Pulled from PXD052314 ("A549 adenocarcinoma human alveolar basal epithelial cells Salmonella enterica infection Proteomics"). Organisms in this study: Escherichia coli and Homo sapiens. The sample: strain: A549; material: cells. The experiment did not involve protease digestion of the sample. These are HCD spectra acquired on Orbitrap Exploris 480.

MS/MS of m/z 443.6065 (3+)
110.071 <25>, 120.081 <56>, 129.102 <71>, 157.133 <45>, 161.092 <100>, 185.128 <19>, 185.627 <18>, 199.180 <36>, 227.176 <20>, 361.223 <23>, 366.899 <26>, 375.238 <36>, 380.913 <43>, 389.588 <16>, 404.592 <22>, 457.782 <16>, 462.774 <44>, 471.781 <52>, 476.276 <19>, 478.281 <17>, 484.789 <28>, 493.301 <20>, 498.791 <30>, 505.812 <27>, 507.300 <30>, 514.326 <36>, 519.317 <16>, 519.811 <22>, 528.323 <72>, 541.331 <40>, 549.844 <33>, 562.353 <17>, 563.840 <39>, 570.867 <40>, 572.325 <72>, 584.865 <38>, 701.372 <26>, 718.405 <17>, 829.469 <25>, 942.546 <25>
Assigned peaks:
- 161.092: y2 +AA
- 572.325: b4
- 701.372: b5 +E
- 829.469: b6 +K
- 942.546: b7 +L
- 471.781: b7++
- 528.323: b8++ +L
- 584.865: b9++ +L
- 462.774: b7-H2O++
- 519.317: b8-H2O++
- 519.811: b8-NH3++
Possible sequences:
- KRTWEKLLLAA	99%
PTMs: none
Precursor mass error: +0.0 ppm
Intensity explained: 36%
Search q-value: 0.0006
Residues whose order the peaks leave open: K1-W4